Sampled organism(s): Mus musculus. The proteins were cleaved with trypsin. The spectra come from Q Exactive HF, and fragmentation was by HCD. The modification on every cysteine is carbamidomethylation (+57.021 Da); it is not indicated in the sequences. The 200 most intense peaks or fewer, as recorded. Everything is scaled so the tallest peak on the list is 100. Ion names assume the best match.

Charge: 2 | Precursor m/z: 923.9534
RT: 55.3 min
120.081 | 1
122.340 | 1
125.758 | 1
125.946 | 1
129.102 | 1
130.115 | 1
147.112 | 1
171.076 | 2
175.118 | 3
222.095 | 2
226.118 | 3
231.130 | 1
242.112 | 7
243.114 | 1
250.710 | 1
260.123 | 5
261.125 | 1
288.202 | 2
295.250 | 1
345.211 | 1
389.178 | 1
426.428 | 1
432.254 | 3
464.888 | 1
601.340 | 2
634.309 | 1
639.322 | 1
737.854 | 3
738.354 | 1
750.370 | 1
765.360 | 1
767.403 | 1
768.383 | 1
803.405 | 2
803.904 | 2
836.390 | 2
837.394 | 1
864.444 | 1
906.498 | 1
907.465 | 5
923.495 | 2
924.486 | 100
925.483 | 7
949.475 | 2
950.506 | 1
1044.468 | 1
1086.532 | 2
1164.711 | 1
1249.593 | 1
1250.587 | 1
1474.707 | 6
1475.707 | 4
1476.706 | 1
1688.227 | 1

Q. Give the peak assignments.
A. 171.08 b2-H2O+, 175.12 y1+, 226.12 internal-PQ, 242.11 b3-H2O+, 243.11 b3-H2O+ iso1, 260.12 b3+, 261.13 b3+ iso1, 288.20 y2+, 389.18 internal-PQY, 432.25 y4+, 634.31 y6+, 639.32 internal-PQYHL, 737.85 y13++, 738.35 y13++ iso1, 765.36 y7+, 836.39 y8+, 837.39 y8+ iso1, 949.48 y9+, 1086.53 y10+, 1249.59 y11+, 1250.59 y11+ iso1, 1474.71 y13+, 1475.71 y13+ iso1, 1476.71 y13+ iso2

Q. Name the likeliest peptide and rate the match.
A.
* TSAIPQYHLAMSDGSIR: high, 99%

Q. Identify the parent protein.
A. Zinc finger MYM-type protein 4 (Zmym4, A2A791), residues 584 to 600.